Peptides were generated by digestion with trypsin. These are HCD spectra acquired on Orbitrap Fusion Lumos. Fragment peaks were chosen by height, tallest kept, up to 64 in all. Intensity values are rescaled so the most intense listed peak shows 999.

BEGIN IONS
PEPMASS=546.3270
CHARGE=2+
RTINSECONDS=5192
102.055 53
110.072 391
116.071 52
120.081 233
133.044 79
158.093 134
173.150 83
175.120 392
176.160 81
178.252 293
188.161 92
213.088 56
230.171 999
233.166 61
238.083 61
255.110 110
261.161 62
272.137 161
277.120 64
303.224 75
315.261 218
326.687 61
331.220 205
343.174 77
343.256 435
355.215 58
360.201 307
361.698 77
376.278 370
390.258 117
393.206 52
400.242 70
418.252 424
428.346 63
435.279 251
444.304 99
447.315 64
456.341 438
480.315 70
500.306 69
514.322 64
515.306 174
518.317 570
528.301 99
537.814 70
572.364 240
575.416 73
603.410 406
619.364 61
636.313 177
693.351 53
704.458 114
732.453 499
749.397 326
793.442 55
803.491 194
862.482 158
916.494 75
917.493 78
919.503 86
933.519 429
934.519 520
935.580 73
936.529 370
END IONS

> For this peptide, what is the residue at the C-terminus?
R, that is, arginine.

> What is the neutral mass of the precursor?
1090.639 Da, the result of (m/z minus 1.00728) times 2.

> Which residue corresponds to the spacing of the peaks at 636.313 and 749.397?
The residue matching the gap of 113.084 is leucine or isoleucine (L/I), residue mass 113.084.

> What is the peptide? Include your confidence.
(tmt)-LLFEANR (99%)

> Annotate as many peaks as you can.
102.055 → imm. E
120.081 → imm. F
158.093 → y1-NH3
175.120 → y1
230.171 → cleaved tag
272.137 → y2-NH3
315.261 → a1
343.174 → y3-NH3
343.256 → b1
360.201 → y3
428.346 → a2
456.341 → b2
537.814 → precursor-NH3(2+)
575.416 → a3
603.410 → b3
636.313 → y5
704.458 → a4
732.453 → b4
749.397 → y6
803.491 → b5